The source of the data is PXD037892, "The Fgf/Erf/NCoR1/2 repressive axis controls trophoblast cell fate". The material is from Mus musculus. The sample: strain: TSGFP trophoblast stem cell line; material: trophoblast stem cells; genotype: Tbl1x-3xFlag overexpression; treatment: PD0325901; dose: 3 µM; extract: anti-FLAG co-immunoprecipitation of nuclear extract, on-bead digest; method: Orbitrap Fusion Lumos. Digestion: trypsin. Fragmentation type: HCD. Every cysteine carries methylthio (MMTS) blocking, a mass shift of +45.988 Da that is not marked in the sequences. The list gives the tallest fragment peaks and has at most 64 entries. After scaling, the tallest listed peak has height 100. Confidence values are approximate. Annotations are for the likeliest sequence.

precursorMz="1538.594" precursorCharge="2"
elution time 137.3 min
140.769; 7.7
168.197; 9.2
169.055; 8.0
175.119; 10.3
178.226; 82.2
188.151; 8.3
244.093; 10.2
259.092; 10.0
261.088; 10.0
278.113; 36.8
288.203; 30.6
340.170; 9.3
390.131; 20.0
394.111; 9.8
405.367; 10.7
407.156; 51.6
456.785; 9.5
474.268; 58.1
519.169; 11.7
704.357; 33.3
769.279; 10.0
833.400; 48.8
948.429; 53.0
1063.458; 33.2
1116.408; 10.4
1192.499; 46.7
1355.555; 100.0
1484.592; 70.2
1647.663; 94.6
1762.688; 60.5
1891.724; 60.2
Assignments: 175.119 y1; 288.203 y2; 474.268 y4; 704.357 y6; 833.400 y7; 948.429 y8; 1063.458 y9; 1192.499 y10; 1355.555 y11; 1484.592 y12; 1647.663 y13; 1762.688 y14; 1891.724 y15; 278.113 b2; 407.156 b3; 261.088 b2-NH3; 390.131 b3-NH3; 244.093 int(NE); 259.092 int(EE)
Proposed peptide: YNEYDEELEEDYEYEDDETEGEIR
Confidence: confident
Mods: none; Molecular formula: C130H178N28O59; Calculated monoisotopic mass: 3075.1789 Da; Share of listed intensity explained: 82%; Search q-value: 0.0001; From protein: Transcription elongation factor SPT6 (Supt6h, Q62383); Residues: 229-252; Organism: Mus musculus; Observed mass: 3075.173 Da